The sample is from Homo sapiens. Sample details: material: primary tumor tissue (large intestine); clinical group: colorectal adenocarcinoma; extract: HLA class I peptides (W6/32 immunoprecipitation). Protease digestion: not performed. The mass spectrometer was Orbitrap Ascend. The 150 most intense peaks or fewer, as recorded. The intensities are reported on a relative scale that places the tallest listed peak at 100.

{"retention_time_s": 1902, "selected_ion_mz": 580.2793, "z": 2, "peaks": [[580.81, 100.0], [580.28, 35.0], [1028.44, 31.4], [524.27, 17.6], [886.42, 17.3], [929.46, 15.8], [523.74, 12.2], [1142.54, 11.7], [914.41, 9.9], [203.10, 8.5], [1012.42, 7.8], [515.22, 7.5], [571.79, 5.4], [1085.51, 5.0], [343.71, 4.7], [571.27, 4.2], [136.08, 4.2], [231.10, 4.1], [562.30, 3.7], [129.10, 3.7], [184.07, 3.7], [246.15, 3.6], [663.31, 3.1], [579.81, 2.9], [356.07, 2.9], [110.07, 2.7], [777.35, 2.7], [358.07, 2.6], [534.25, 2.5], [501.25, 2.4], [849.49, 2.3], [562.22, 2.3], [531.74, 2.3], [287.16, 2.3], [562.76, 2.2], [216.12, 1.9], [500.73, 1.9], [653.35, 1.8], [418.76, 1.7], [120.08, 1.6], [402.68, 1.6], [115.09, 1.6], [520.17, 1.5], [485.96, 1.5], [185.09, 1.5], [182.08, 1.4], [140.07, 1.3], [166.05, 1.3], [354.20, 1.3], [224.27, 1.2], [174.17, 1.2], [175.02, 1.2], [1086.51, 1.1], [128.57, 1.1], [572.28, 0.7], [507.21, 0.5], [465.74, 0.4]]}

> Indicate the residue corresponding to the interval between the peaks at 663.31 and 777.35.
A gap of 114.04 fits asparagine (N), residue mass 114.04.

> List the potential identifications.
TEFERNHNI
Assignment confidence: 0.99
Competing matches: nothing close

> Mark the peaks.
580.28 → precursor 2+
886.42 → a7
929.46 → y7
914.41 → b7
203.10 → a2
571.27 → precursor-H2O 2+
231.10 → b2
246.15 → y2
663.31 → b5
110.07 → imm H
777.35 → b6
653.35 → y5
120.08 → imm F
507.21 → b4